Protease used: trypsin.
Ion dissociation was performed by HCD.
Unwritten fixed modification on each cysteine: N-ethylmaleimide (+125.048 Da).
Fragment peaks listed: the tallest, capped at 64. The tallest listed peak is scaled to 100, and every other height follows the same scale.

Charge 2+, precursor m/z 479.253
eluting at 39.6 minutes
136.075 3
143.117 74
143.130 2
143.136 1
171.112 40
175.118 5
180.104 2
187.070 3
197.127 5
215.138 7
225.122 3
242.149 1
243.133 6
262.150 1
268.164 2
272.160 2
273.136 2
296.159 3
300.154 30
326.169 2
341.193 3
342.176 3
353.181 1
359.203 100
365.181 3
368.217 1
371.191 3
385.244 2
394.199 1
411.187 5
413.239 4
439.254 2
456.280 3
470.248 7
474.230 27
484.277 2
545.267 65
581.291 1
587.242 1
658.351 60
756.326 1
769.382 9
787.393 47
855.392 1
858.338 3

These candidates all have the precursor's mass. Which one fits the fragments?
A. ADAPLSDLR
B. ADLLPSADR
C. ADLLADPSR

C, peptide ADLLADPSR. b and y ions matched to peaks: 2 for A, 7 for B and 11 for C.

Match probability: 99%
Explained peaks:
* 175.12 = y1
* 187.07 = b2
* 262.15 = y2
* 272.16 = a3
* 273.14 = y5(2+)
* 300.15 = b3
* 341.19 = y3-H2O
* 342.18 = y3-NH3
* 359.20 = y3
* 385.24 = a4
* 413.24 = b4
* 456.28 = a5
* 470.25 = precursor-H2O(2+)
* 474.23 = y4
* 484.28 = b5
* 545.27 = y5
* 581.29 = b6-H2O
* 658.35 = y6